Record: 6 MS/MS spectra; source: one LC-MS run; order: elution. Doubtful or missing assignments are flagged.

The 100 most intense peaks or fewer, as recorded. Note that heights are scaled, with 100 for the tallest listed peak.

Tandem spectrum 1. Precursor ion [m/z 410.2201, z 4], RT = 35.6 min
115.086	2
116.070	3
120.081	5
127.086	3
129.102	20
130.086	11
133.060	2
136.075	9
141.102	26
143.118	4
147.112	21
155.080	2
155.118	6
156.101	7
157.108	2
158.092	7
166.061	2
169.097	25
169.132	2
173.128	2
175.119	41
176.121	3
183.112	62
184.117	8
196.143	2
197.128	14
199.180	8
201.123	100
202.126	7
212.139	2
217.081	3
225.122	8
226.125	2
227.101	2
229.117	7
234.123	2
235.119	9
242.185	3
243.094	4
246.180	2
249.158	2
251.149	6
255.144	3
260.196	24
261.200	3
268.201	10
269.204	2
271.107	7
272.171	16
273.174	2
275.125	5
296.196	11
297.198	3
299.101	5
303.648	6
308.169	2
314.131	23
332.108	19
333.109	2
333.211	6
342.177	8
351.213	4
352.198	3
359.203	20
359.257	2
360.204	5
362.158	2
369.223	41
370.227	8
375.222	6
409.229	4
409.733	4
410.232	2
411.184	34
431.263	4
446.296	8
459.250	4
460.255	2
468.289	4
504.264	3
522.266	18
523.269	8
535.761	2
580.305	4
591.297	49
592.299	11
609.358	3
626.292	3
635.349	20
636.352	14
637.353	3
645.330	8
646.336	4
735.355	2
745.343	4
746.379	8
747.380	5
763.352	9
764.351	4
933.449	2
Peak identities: -
Leading candidate: unassigned

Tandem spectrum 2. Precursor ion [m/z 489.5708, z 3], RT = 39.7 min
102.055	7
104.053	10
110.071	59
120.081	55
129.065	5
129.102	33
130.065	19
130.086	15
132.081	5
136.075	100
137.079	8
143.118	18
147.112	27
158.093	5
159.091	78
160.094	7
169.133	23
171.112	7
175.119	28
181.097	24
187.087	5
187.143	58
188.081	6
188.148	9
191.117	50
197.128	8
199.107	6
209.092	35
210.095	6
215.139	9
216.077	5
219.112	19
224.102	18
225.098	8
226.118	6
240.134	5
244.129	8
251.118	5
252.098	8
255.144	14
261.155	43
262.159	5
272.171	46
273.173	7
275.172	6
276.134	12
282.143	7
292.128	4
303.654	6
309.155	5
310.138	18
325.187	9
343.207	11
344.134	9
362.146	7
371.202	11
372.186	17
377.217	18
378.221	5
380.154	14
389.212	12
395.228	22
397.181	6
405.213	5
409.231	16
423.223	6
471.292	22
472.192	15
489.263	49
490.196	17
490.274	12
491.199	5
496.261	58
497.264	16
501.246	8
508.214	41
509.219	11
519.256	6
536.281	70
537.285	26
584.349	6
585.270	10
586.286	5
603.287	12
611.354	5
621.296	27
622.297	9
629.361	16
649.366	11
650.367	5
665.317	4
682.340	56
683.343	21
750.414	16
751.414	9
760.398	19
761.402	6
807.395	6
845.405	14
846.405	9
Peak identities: -
Leading candidate: unassigned

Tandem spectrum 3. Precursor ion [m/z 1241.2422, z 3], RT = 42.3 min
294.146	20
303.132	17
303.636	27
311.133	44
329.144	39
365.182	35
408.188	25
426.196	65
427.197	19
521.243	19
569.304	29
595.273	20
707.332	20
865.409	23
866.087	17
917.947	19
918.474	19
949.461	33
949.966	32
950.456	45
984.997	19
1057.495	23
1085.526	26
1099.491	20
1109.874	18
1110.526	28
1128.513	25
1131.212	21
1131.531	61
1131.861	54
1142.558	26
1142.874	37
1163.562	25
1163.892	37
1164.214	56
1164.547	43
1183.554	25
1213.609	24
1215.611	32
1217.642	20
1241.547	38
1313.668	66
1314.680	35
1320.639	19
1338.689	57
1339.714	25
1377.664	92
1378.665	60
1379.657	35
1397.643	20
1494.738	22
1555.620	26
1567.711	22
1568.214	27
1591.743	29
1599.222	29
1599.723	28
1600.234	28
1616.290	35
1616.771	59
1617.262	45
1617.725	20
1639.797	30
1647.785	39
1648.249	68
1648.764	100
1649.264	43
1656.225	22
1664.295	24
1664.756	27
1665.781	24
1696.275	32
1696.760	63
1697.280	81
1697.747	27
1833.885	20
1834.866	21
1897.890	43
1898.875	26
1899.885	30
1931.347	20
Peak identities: -
Leading candidate: unidentified

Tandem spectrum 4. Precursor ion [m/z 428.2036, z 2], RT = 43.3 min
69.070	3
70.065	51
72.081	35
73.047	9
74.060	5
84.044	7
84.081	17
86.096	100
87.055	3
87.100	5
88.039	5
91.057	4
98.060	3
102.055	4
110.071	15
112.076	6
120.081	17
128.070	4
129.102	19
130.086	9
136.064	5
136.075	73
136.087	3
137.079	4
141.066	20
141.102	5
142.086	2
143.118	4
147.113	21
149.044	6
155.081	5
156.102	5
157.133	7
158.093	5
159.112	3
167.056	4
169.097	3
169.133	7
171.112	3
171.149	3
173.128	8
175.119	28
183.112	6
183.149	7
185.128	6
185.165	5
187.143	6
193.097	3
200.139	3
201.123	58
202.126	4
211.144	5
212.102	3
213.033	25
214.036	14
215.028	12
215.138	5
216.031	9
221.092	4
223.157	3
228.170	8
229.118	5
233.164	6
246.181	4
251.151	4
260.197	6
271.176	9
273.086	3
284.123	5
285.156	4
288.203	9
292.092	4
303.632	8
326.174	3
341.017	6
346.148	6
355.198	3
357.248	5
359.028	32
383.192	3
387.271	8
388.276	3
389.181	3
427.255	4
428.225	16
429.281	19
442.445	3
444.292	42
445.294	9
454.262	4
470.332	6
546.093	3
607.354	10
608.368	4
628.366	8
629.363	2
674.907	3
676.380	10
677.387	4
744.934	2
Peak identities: -
Leading candidate: no peptide assigned

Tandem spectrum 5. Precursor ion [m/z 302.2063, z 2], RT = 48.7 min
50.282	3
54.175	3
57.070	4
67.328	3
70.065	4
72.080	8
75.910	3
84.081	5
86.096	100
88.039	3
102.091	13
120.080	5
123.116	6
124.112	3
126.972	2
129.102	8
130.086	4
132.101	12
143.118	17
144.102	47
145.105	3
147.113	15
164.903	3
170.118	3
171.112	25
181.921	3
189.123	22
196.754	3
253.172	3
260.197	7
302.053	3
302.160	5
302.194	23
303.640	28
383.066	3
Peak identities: -
Leading candidate: no peptide assigned

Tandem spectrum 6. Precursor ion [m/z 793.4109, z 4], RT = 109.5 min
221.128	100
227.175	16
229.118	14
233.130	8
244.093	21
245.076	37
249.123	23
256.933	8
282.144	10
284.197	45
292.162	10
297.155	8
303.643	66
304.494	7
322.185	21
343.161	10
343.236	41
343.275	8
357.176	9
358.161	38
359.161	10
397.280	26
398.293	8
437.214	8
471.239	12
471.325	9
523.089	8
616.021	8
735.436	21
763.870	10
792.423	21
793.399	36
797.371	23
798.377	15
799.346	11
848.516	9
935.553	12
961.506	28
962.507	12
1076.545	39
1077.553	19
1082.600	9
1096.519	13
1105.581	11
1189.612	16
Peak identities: -
Leading candidate: unassigned

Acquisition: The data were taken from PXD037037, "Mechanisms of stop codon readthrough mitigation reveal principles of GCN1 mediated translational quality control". The study covers Caenorhabditis elegans and Homo sapiens. Protein cleavage by trypsin. Instrument and fragmentation method: Q Exactive HF, HCD.